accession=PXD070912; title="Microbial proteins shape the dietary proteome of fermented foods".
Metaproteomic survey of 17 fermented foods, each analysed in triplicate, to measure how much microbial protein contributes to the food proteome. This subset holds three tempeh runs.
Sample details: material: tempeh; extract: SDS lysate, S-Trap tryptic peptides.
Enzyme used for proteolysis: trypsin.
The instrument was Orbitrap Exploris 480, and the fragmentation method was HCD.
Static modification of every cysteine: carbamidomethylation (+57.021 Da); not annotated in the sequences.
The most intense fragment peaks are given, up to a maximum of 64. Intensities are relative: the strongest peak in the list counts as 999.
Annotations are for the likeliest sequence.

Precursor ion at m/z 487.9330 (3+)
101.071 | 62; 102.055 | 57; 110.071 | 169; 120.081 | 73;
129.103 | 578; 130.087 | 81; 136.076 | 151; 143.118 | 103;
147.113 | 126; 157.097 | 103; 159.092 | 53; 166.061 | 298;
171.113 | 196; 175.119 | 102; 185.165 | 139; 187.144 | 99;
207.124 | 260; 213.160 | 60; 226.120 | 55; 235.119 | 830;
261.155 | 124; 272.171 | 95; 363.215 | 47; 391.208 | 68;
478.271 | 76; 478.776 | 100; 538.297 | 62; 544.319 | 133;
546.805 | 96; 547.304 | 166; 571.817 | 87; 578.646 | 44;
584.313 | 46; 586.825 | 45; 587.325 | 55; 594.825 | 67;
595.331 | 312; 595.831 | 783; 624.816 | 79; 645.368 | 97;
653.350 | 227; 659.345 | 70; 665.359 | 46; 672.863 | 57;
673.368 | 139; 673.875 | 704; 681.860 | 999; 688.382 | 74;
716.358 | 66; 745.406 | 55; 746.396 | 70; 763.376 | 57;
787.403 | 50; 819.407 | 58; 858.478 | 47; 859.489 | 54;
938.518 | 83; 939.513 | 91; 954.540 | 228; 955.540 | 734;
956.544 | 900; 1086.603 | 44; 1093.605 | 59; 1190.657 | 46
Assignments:
y1 175.119
y5 544.319
y6 659.345
y10^2 571.817
y11^2 653.350
y12^2 681.860
b2 157.097
a2 129.103
immonium Y 136.076
Peptide candidates:
  VGYVRDIDGNVVR	99%
PTMs: none
Formula: C63H104N20O20
Calculated mass: 1460.7736 Da
Mass error: +2.5 ppm
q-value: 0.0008
Precursor neutral mass: 1460.777 Da
Order not shown by the fragments: V4-I7, G9-V12